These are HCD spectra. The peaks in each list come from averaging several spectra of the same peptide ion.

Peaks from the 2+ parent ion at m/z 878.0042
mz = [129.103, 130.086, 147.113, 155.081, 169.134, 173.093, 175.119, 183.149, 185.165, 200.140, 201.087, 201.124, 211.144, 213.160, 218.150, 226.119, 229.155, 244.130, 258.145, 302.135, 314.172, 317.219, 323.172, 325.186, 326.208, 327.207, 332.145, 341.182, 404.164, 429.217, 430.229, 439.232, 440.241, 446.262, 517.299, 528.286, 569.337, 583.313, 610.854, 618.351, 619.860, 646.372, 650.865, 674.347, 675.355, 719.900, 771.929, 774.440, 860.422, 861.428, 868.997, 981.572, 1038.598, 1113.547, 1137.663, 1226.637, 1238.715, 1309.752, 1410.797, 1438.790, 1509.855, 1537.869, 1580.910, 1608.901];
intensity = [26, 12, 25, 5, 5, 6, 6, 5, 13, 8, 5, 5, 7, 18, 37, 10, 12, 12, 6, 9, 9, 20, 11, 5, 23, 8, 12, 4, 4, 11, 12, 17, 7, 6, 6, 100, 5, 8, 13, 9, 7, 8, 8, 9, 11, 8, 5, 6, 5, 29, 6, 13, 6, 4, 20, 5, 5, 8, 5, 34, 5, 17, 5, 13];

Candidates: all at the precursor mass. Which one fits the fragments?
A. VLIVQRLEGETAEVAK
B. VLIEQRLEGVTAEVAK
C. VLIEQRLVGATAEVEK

Option B: VLIEQRLEGVTAEVAK. The matched b and y ions number 17 for A, 21 for B and 5 for C.

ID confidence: 99%
Fragment ions: 129.103 y1-H2O | 130.086 y1-NH3 | 147.113 y1 | 155.081 int. TA-H2O | 173.093 int. TA | 185.165 a2 | 200.140 y2-H2O | 201.087 int. AE | 201.124 y2-NH3 | 213.160 b2 | 218.150 y2 | 258.145 int. GVT | 302.135 int. TAE | 317.219 y3 | 446.262 y4 | 517.299 y5 | 569.337 b10^2+ | 610.854 b11-H2O^2+ | 618.351 y6 | 619.860 b11^2+ | 646.372 b12-H2O^2+ | 650.865 y12^2+ | 719.900 b13^2+ | 771.929 y14^2+ | 774.440 y8 | 868.997 p-H2O^2+ | 981.572 b8 | 1038.598 b9 | 1137.663 b10 | 1238.715 b11 | 1309.752 b12 | 1410.797 a13 | 1438.790 b13 | 1509.855 a14 | 1537.869 b14 | 1580.910 a15 | 1608.901 b15